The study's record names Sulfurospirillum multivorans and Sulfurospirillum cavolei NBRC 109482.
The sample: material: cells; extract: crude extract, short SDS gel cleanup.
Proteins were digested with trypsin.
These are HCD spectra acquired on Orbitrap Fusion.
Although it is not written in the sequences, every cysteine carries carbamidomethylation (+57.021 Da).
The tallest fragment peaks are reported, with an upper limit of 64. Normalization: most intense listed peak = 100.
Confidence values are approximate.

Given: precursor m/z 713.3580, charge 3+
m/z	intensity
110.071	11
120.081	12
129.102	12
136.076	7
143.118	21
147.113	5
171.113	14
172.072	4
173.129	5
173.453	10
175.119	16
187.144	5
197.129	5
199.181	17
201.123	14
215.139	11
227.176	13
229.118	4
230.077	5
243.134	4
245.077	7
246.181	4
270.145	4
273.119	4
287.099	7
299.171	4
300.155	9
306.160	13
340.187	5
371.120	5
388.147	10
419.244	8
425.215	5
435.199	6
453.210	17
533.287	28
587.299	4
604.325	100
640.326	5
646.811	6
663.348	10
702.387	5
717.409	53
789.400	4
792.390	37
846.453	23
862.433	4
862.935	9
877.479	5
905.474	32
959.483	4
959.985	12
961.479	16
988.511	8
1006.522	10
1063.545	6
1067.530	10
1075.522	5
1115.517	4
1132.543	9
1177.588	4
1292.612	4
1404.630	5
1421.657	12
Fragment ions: 175.12: y1 +R | 306.16: y2 +M | 419.24: y3 +I | 533.29: y4 +N | 604.33: y5 +A | 717.41: y6 +I | 846.45: y7 +E | 961.48: y8 +D | 1075.52: y9 +N | 1132.54: y10 +G | 229.12: b2 +DL | 453.21: b4 +SH | 663.35: b6 +PI | 792.39: b7 +E | 905.47: b8 +I | 1006.52: b9 +T | 1063.55: b10 +G | 1177.59: b11 +N | 1292.61: b12 +D | 646.81: b12^2 | 1421.66: b13 +E | 587.30: y5-NH3 | 1115.52: y10-NH3 | 435.20: b4-H2O | 988.51: b9-H2O | 1404.63: b13-NH3 | 201.12: a2 | 425.22: a4 | 877.48: a8 | 172.07: internal GN | 187.14: internal IT-CO | 197.13: internal IT-H2O | 215.14: internal IT | 230.08: internal ND | 243.13: internal IE | 245.08: internal DE | 273.12: internal TGN | 287.10: internal GND | 299.17: internal IAN | 340.19: internal PIE | 388.15: internal TGND | 110.07: imm. H
What it could be: {"DLSHPIEITGNDEIANIMR": "high, 99%"}
Theoretical neutral mass: 2137.0474 Da | Precursor error: +2.2 ppm | Intensity explained: 74% | Bonds covered: 15 of 18 | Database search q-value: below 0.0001 | Protein's organism: Sulfurospirillum multivorans | Observed mass: 2137.052 Da | Order not shown by the fragments: D1-L2, S3-H4, P5-I6